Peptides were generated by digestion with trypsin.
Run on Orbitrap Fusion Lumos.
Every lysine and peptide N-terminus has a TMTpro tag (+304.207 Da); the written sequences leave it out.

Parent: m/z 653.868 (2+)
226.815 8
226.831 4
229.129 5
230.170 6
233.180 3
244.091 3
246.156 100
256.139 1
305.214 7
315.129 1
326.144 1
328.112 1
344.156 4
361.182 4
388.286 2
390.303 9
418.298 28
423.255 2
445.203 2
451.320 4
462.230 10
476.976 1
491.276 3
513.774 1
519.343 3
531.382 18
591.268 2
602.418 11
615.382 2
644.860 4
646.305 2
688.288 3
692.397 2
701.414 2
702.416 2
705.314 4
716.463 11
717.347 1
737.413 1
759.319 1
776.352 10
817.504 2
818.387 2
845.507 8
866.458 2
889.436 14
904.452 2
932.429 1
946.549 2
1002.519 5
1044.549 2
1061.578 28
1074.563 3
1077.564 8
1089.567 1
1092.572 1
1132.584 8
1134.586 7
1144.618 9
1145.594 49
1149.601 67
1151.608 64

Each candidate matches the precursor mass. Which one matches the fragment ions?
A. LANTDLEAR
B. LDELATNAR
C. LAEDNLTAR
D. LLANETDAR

Chosen: D (LLANETDAR). Count the b and y ions that match: 5 for A, 4 for B, 5 for C and 14 for D.

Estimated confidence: firm, 99%
Peak assignments: y2-NH3 229.129, int. NE 244.091, y2 246.156, cleaved tag 305.214, int. ANE 315.129, y3-NH3 344.156, y3 361.182, a1 390.303, b1 418.298, y4-NH3 445.203, y4 462.230, b2 531.382, y5 591.268, b3 602.418, prec-H2O(2+) 644.860, y6-NH3 688.288, y6 705.314, b4 716.463, y7-NH3 759.319, y7 776.352, a5 817.504, b5 845.507, y8 889.436, b6 946.549, b7-NH3 1044.549, b7 1061.578
Probable co-eluting peptide: TLMSEYNTAGHYNR (3+, m/z 654.32): b2 519.343, y5 646.305, b4 737.413, y7 818.387, b5 866.458, y8 932.429